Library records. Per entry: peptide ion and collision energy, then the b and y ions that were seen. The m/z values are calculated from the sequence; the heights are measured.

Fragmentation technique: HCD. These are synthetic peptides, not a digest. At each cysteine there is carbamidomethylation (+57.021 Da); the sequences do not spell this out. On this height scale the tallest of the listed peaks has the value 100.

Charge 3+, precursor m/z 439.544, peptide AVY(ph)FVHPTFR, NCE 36
<peaks>
171.113|9 = b2
175.119|21 = y1
260.648|7 = y4^2
322.187|7 = y2
329.177|13 = y5^2
378.711|1 = y6^2
414.142|17 = b3
423.235|14 = y3
452.245|2 = y7^2
520.288|100 = y4
561.211|5 = b4
573.760|5 = y8^2
657.347|28 = y5
756.415|11 = y6
903.484|6 = y7
</peaks>

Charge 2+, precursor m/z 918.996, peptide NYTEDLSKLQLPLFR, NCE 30
<peaks>
175.119|19 = y1
278.114|47 = b2
322.187|4 = y2
379.161|18 = b3
532.324|100 = y4
551.343|3 = y9^2
607.885|5 = y10^2
623.231|25 = b5
645.408|40 = y5
665.398|15 = y11^2
729.919|14 = y12^2
736.315|16 = b6
773.467|66 = y6
780.443|68 = y13^2
823.347|9 = b7
861.975|19 = y14^2
886.551|92 = y7
951.442|4 = b8
1014.646|53 = y8
1064.526|20 = b9
1101.678|92 = y9
1192.584|17 = b10
1214.762|33 = y10
1305.668|17 = b11
1329.789|34 = y11
1458.832|30 = y12
1559.879|30 = y13
</peaks>

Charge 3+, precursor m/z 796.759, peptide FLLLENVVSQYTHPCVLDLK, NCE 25
<peaks>
147.113|10 = y1
260.197|29 = y2
261.160|83 = b2
374.244|48 = b3
375.224|4 = y3
487.328|8 = b4
491.263|6 = y8^2
616.370|4 = b5
623.318|8 = y10^2
730.864|38 = y12^2
780.398|62 = y13^2
829.482|4 = b7
829.932|23 = y14^2
844.460|27 = y7
886.954|50 = y15^2
951.475|100 = y16^2
981.519|10 = y8
1008.017|94 = y17^2
1064.559|88 = y18^2
1065.040|69 = b18^2
1082.566|6 = y9
1121.101|6 = y19^2
1245.630|6 = y10
1460.720|10 = y12
1559.789|4 = y13
</peaks>

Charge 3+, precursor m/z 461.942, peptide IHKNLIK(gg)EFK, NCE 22
<peaks>
147.113|7 = y1
251.150|19 = b2
294.181|37 = y2
303.690|10 = b5^2
333.184|3 = y4^2
360.232|31 = b6^2
389.727|4 = y5^2
423.224|11 = y3
481.301|11 = b7^2
493.288|5 = b4
503.290|2 = y7^2
545.822|45 = b8^2
567.338|65 = y8^2
606.372|13 = b5
619.356|10 = b9^2
635.867|100 = y9^2
665.362|75 = y4
719.456|6 = b6
778.446|11 = y5
1005.573|4 = y7
</peaks>

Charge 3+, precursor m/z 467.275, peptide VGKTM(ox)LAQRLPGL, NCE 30
<peaks>
132.102|51 = y1
157.097|6 = b2
189.123|6 = y2
267.141|8 = b5^2
278.184|2 = y5^2
285.192|6 = b3
286.176|62 = y3
323.683|10 = b6^2
342.214|3 = y6^2
359.202|3 = b7^2
377.732|3 = y7^2
386.240|4 = b4
399.260|6 = y4
434.274|2 = y8^2
501.282|39 = b9^2
533.275|19 = b5
555.361|21 = y5
557.824|26 = b10^2
558.316|18 = y10^2
606.350|2 = b11^2
622.363|15 = y11^2
634.861|51 = b12^2
646.359|15 = b6
650.874|98 = y12^2
683.420|100 = y6
717.396|4 = b7
754.457|41 = y7
867.541|12 = y8
1014.576|2 = y9
1115.624|5 = y10
</peaks>

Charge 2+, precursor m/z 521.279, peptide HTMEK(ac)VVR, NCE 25
<peaks>
175.119|13 = y1
239.114|71 = b2
370.154|2 = b3
452.750|4 = y7^2
499.197|4 = b4
543.361|10 = y4
672.404|14 = y5
803.444|100 = y6
867.439|4 = b7
904.492|90 = y7
</peaks>